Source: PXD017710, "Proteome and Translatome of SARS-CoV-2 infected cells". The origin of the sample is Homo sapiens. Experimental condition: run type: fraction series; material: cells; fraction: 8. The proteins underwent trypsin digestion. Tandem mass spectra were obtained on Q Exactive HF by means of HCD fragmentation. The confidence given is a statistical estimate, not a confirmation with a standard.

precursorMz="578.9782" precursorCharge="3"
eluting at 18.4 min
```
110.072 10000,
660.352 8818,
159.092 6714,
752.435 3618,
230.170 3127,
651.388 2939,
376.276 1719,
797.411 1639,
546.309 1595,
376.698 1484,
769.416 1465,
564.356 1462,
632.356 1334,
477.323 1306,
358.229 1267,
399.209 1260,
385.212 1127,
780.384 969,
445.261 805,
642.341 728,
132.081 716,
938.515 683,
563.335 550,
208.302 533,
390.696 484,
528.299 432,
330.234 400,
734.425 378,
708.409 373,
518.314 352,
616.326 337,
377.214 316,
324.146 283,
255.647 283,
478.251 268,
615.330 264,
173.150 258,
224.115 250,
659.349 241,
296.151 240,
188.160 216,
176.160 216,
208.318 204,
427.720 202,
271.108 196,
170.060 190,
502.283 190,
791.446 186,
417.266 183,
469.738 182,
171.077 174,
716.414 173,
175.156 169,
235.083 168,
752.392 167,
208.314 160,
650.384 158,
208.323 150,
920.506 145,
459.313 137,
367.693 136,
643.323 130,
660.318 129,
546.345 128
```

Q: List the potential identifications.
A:
1) (tmt)-QSTNHWTSSTK(tmt), probability 0.99

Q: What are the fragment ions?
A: 376.276 is y(1) +K(tmt) | 477.323 is y(2) +T | 564.356 is y(3) +S | 651.388 is y(4) +S | 752.435 is y(5) +T | 938.515 is y(6) +W | 358.229 is b(1) +(tmt)-Q | 445.261 is b(2) +S | 546.309 is b(3) +T | 660.352 is b(4) +N | 797.411 is b(5) +H | 399.209 is b(5)^2 | 459.313 is y(2)-18 | 546.345 is y(3)-18 | 734.425 is y(5)-18 | 920.506 is y(6)-18 | 528.299 is b(3)-18 | 642.341 is b(4)-18 | 643.323 is b(4)-17 | 780.384 is b(5)-17 | 390.696 is b(5)-17^2 | 330.234 is a(1) | 417.266 is a(2) | 518.314 is a(3) | 632.356 is a(4) | 769.416 is a(5) | 296.151 is int HW-28 | 324.146 is int HW | 110.072 is imm. H | 159.092 is imm. W | 230.170 is tag ion

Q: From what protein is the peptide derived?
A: Cingulin (CGN, Q9P2M7), residues 230 to 240.